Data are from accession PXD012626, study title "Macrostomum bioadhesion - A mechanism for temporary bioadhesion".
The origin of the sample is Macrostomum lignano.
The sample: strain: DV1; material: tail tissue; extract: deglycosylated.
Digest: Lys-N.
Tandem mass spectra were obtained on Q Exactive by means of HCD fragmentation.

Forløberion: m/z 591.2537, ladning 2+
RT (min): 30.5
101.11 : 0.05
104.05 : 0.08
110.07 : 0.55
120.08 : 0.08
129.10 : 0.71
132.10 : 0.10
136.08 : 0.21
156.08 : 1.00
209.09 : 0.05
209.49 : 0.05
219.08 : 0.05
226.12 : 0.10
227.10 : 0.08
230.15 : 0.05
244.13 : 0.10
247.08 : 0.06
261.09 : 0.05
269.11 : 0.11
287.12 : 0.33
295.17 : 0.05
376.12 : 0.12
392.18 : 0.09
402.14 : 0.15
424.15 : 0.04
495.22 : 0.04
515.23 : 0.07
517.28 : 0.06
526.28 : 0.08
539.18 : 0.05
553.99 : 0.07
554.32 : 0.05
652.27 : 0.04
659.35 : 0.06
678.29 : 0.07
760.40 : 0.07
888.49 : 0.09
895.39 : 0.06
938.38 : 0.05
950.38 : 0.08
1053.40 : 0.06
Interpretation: KDMEYLDMH
How sure: 99%
Modifications: none
Molecular formula: C50H76N12O17S2
Error: +3.0 ppm
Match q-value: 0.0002
Residues whose order the peaks leave open: M3-E4
Peaks accounted for: a1 (101.11) | Imm-M (104.05) | Imm-H (110.07) | Imm-Y (136.08) | y1 (156.08) | internal DM-CO (219.08) | b2-H2O (226.12) | b2-NH3 (227.10) | b2 (244.13) | internal DM (247.08) | internal ME (261.09) | y2-H2O (269.11) | y2 (287.12) | internal DME (376.12) | internal YLD (392.18) | y3 (402.14) | internal MEY (424.15) | y4 (515.23) | internal DMEY (539.18) | y5 (678.29) | b7 (895.39) | y7 (938.38) | y8 (1053.40)